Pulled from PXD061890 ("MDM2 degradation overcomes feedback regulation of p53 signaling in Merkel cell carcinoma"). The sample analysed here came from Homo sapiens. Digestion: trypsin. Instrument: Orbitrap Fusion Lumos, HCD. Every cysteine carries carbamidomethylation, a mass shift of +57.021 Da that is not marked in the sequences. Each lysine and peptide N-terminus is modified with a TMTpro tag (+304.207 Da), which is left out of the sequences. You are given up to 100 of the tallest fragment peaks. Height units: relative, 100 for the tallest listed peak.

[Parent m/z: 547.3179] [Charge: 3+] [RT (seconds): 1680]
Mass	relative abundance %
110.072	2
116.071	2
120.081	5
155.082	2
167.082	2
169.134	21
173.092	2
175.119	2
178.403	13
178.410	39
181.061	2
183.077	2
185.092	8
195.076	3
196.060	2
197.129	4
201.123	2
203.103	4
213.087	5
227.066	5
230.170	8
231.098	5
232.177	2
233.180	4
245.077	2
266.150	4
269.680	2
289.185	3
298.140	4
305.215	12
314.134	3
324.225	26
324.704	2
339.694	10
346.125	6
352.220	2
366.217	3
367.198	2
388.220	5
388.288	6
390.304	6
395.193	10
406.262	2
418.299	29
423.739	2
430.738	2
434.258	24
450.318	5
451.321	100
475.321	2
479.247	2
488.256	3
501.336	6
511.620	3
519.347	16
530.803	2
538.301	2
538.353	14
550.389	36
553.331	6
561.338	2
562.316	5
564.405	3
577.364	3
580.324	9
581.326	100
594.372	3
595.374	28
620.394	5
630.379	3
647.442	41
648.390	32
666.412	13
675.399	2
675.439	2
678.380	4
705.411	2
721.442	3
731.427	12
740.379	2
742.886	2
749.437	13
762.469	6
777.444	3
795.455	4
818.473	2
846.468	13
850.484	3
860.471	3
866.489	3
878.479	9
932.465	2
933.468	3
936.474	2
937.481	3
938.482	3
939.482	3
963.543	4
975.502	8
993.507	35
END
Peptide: ITETEDPVK (near certain)
PTMs: only the fixed ones | Formula: C60[13C]14H124N12[15N]4O24 | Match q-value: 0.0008 | From protein: CTP synthase 2 (CTPS2, Q9NRF8) | Protein positions: 345-353 | Taxon: Homo sapiens | Measured neutral mass: 1638.932 Da | Stretches of unproven order: none
Assignments: 451.321 y1, 647.442 y3, 550.389 y2, 993.507 b6, 648.390 b3, 418.299 b1, 324.225 y3++, 169.134 internal PV-CO, 519.347 b2, 749.437 b4, 731.427 b4-H2O, 305.215 tag ion, 878.479 b5, 185.092 internal DP-CO, 975.502 b6-H2O, 390.304 a1, 346.125 internal TED, 762.469 y4, 501.336 b2-H2O, 620.394 a3, 213.087 internal DP, 227.066 internal ED-H2O, 231.098 internal TE, 197.129 internal PV, 203.103 internal TE-CO, 860.471 b5-H2O, 721.442 a4, 630.379 b3-H2O, 850.484 a5, 245.077 internal ED